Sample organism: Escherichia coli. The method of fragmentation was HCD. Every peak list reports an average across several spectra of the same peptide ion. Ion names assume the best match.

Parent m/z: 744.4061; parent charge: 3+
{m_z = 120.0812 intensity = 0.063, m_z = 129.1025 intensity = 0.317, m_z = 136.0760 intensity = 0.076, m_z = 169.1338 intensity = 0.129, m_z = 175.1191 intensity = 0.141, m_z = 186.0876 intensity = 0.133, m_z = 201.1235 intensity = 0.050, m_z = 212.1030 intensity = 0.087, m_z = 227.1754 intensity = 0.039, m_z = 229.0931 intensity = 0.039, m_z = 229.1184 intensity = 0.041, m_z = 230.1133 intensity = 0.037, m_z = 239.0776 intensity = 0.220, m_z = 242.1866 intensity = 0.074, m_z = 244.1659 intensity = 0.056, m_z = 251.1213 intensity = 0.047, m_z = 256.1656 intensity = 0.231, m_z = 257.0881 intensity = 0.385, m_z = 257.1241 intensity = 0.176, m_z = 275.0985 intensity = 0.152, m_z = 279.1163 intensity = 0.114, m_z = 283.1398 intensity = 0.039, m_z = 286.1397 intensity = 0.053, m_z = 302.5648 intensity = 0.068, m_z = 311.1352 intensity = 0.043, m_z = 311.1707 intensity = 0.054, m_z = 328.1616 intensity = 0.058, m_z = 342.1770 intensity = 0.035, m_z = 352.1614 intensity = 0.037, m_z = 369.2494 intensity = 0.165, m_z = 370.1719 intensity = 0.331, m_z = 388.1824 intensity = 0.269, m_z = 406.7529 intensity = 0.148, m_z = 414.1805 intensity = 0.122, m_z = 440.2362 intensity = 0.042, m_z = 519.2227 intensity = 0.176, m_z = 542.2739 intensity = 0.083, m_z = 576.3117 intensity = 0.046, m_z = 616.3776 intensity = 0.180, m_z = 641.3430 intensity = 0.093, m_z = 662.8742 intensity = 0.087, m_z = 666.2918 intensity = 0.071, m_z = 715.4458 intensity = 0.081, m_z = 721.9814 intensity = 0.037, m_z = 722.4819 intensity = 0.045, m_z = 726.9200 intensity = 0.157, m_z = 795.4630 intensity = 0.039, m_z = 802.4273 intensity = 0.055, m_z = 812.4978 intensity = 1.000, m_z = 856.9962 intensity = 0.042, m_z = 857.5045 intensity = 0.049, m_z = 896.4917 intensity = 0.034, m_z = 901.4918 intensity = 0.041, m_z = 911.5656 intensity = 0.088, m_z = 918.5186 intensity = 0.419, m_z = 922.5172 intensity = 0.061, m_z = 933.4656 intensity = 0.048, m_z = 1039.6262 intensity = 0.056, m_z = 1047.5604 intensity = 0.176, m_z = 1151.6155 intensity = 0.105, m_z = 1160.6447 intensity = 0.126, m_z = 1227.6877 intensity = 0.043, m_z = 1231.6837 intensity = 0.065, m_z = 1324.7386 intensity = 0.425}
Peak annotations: 175.1191 -> y(1) +R, 616.3776 -> y(5), 715.4458 -> y(6) +V, 812.4978 -> y(7) +P, 406.7529 -> y(7)++, 911.5656 -> y(8) +V, 1039.6262 -> y(9) +Q, 1227.6877 -> y(11) +GM, 1324.7386 -> y(12) +P, 662.8742 -> y(12)++, 726.9200 -> y(13)++ +K, 856.9962 -> y(15)++ +FL, 922.5172 -> y(16)++ +M, 275.0985 -> b(3) +GSS[+43.0058], 388.1824 -> b(4) +L, 519.2227 -> b(5) +M, 666.2918 -> b(6) +F, 257.0881 -> b(3)-H2O, 370.1719 -> b(4)-H2O, 227.1754 -> internal LI, 242.1866 -> internal LK, 251.1213 -> internal MF-CO, 279.1163 -> internal MF, 414.1805 -> internal PGMQ, 120.0812 -> F immonium, 857.5045 -> y(15)++ iso1
Shortlist:
1. GSS[+43.0058]LMFLKPGMQVPVSQLIR	very high
Modified residues: carbamylation on S3 | Monoisotopic mass: 2230.1966 Da | Intensity explained: 55% | Backbone bonds with an ion: 13 of 19 | Species: Escherichia coli | Residues the ladder does not order: G1-S3, G10-M11, S16-I19